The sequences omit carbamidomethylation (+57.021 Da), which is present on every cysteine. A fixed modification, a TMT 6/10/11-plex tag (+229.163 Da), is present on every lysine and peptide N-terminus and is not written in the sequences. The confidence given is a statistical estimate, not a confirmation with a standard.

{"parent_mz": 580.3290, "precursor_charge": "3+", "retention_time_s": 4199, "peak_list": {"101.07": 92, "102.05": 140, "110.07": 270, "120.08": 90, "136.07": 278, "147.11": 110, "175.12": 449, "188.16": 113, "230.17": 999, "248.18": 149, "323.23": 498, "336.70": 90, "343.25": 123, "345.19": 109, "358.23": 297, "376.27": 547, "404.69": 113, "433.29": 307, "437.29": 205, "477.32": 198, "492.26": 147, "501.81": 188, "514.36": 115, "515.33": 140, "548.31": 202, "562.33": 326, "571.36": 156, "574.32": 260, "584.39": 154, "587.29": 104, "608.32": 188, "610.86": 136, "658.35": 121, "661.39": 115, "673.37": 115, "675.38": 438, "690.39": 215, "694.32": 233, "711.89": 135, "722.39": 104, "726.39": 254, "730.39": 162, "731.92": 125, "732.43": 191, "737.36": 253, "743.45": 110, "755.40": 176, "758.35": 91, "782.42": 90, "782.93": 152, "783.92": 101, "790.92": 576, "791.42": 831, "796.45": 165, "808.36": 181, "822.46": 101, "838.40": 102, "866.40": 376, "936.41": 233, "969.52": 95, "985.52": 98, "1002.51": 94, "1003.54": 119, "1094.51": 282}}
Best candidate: SYQEELDKLR, probability 0.99
PTMs: only the fixed ones
Molecular formula: C71[13C]8H129N17[15N]2O24
Precursor error: -0.9 ppm
Bonds covered: 7 of 9
Source protein: peptidylprolyl isomerase (FKBP15, A0ABI7XIA3)
Residues: 883-892
Organism: Felis catus
What each peak is: 101.07 is immonium Q, 102.05 is immonium E, 136.07 is immonium Y, 175.12 is y1, 230.17 is tag ion, 323.23 is y3(2+), 437.29 is y5(2+), 501.81 is y6(2+), 574.32 is p-H2O(3+), 608.32 is b3, 711.89 is y9(2+), 726.39 is b8(2+), 737.36 is b4, 743.45 is y4-NH3, 782.93 is b9(2+), 866.40 is b5, 1094.51 is b7

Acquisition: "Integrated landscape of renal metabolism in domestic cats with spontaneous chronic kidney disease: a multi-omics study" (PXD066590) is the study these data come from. The material is from Felis catus. Conditions of this sample: material: kidney cortex. Proteolysis: trypsin. What were the spectra measured on? Orbitrap Fusion Lumos.